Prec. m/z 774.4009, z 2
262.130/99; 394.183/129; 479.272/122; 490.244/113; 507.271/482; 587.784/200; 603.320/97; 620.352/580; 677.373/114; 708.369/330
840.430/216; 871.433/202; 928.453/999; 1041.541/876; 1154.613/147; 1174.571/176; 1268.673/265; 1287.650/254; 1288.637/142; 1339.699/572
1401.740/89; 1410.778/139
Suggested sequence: HAANIIGYGNYINK (99%)
Modified residues: none
Molecular formula: C70H106N20O20
Precursor error: -1.3 ppm
Backbone bonds with an ion: 9 of 13
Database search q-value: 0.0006
From protein: Serine-repeat antigen protein 6 (SERA6, Q9TY96)
Observed mass: 1546.787 Da
Cleavage: one end was not made by the enzyme
Order not shown by the fragments: H1-A2, G9-Y11, N13-K14
Peak labels: 708.369 is y6, 871.433 is y7 +Y, 928.453 is y8 +G, 1041.541 is y9 +I, 1154.613 is y10 +I, 1268.673 is y11 +N, 1339.699 is y12 +A, 394.183 is b4, 507.271 is b5 +I, 620.352 is b6 +I, 677.373 is b7 +G, 840.430 is b8 +Y, 1174.571 is b11 +GNY, 587.784 is b11(2+), 1287.650 is b12 +I, 262.130 is b3-H2O, 490.244 is b5-NH3, 603.320 is b6-NH3, 479.272 is a5

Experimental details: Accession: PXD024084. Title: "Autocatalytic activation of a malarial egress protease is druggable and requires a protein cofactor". Organism(s): Plasmodium falciparum 3D7. The study examines how the malaria parasite egress protease SERA6 is activated at egress. Internally HA-tagged SERA6 (SERA6-mTAP) was immunoprecipitated from schizonts sampled over the course of egress. Coomassie-stained gel bands were analysed by peptide mapping to define the processed SERA6 species and co-purifying proteins. Schizont lysates were immunoprecipitated with anti-HA magnetic beads, separated by SDS-PAGE, and Coomassie bands were excised and digested in-gel with trypsin. Nano-LC on a C18 EasySpray column, DDA on an Orbitrap Fusion Lumos. The proteins underwent trypsin digestion. Fragmentation: CID; instrument: Orbitrap Fusion Lumos.